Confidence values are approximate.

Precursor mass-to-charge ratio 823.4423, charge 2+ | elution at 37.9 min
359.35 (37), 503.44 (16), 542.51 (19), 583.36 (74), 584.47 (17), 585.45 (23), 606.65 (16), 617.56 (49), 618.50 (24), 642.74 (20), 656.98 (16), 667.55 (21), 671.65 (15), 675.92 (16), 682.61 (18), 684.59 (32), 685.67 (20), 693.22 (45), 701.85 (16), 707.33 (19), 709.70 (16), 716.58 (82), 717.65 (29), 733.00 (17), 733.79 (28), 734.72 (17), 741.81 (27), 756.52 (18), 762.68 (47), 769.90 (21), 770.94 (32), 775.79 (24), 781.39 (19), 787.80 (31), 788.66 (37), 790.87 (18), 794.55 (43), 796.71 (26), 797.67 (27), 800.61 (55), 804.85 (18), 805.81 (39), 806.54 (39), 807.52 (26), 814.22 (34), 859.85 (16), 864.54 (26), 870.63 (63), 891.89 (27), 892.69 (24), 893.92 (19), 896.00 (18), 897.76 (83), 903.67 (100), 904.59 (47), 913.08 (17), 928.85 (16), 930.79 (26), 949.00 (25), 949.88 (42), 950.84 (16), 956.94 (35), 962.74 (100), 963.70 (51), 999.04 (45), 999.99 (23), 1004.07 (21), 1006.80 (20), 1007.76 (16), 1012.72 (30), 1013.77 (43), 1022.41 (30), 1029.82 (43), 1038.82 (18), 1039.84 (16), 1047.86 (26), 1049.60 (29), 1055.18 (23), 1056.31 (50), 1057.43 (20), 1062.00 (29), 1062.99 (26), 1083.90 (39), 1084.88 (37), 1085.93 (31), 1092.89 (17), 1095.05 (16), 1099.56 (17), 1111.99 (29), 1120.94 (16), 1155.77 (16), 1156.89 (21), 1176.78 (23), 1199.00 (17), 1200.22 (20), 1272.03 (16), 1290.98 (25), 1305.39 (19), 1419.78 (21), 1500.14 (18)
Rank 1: IIENDVFVVNDQIK (near certain)
Chemical formula: C74H120N18O24
Error: -1.4 ppm
Explained intensity: 22%
Cleavages seen: 9 of 13
Precursor neutral mass: 1644.870 Da
Interpreted peaks:
962.74	y8+
716.58	y6+
963.70	y8+ 13C
617.56	y5+
1029.82	b9+
684.59	b6+
1012.72	b9-NH3+
717.65	y6+ 13C
797.67	y7-H2O+
930.79	b8+
1290.98	y11+
618.50	y5+ 13C
585.45	b5+
1176.78	y10+
1419.78	y12+
667.55	b6-NH3+
1500.14	b13+
503.44	y4+

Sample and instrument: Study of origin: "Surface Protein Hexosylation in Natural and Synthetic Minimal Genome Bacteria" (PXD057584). Organisms in this study: Mycoplasmoides genitalium G37 and Mycoplasma mycoides subsp. capri str. GM12. Sample conditions: strain: JCVI-Syn3A; material: membrane-enriched cell fraction; genotype: synthetic minimal genome; medium: SP4 medium with 3 mg/mL maltose; time: stationary phase; extract: trypsin/Lys-C digest, C18 cleanup. Enzyme: trypsin. Spectra from LTQ Orbitrap Velos Pro. Low-resolution MS/MS; allow 0.5 m/z on fragment masses.